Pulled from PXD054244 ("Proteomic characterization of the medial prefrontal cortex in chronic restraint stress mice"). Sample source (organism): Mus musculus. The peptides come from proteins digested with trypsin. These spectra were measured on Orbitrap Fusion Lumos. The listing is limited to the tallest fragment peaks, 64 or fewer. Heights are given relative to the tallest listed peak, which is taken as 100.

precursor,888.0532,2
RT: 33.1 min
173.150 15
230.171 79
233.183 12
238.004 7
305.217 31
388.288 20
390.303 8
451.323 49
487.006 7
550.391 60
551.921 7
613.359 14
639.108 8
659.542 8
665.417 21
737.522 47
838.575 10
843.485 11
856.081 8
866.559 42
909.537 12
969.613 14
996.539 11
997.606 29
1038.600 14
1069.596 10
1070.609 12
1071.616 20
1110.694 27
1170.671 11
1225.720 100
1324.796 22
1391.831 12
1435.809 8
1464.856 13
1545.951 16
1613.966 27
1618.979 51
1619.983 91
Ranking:
1. [TMTpro]-K[TMTpro]EMLDVK[TMTpro] [99%]
Chemical formula: C61[13C]21H142N12[15N]6O21S
Monoisotopic mass: 1774.0844 Da
Error: +4.2 ppm
Intensity explained: 51%
Bond coverage: 6 of 6
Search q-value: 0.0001
Taxon: Mus musculus
Observed mass: 1774.092 Da
Residues whose order the peaks leave open: none
Peak assignments:
* 1225.72 = b5+
* 550.39 = y2+
* 451.32 = y1+
* 737.52 = b1+
* 866.56 = b2+
* 305.22 = tag ion
* 997.61 = b3+
* 1110.69 = b4+
* 1324.80 = b6+
* 665.42 = y3+
* 969.61 = a3+
* 613.36 = b5++
* 1038.60 = y6+
* 909.54 = y5+
* 838.58 = a2+